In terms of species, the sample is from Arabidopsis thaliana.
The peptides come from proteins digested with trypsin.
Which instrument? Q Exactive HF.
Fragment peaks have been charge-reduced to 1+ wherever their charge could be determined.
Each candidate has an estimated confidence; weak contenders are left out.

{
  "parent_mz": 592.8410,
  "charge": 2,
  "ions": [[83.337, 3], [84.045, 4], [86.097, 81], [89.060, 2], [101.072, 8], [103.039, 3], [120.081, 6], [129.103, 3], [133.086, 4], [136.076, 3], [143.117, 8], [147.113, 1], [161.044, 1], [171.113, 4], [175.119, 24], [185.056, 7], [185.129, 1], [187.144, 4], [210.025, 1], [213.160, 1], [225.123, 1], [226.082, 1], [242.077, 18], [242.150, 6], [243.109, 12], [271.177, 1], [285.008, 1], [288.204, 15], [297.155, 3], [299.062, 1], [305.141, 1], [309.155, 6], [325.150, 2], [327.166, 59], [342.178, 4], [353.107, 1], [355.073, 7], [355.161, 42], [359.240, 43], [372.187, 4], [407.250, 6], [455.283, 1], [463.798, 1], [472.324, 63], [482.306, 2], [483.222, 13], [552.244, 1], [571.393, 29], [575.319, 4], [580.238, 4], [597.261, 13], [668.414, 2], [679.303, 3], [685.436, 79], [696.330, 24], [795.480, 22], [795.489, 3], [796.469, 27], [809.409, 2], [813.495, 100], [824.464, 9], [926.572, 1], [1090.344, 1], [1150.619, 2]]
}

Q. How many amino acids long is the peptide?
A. Length: 11 residues.

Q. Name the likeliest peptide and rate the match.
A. SNGIQNVLALR
ID confidence: very strong, 99%
Also possible: none in contention

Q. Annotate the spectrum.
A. 175.12 (y1), 288.20 (y2), 359.24 (y3), 472.32 (y4), 571.39 (y5), 685.44 (y6), 813.50 (y7), 407.25 (y7²⁺), 926.57 (y8), 463.80 (y8²⁺), 372.19 (b4), 271.18 (y2-NH3), 668.41 (y6-NH3), 796.47 (y7-NH3), 455.28 (y8-NH3²⁺), 185.06 (b2-NH3), 242.08 (b3-NH3), 355.16 (b4-NH3), 483.22 (b5-NH3), 597.26 (b6-NH3), 696.33 (b7-NH3), 809.41 (b8-NH3), 143.12 (GI-CO internal), 171.11 (GI internal), 185.13 (LA internal), 213.16 (VL internal), 242.15 (IQ internal), 243.11 (QN internal), 342.18 (QNV internal), 84.05 (imm Q-NH3), 86.10 (imm L/I), 101.07 (imm Q)

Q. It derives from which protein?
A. Methylenetetrahydrofolate reductase (NADH) 1 (MTHFR1, Q9SE60), residues 101 to 111 (shared; other genes: 4).

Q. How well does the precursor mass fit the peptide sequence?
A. That is an error of +0.1 ppm, since the calculated m/z is 592.8409.

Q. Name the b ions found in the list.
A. b4.

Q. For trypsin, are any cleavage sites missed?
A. The peptide contains none.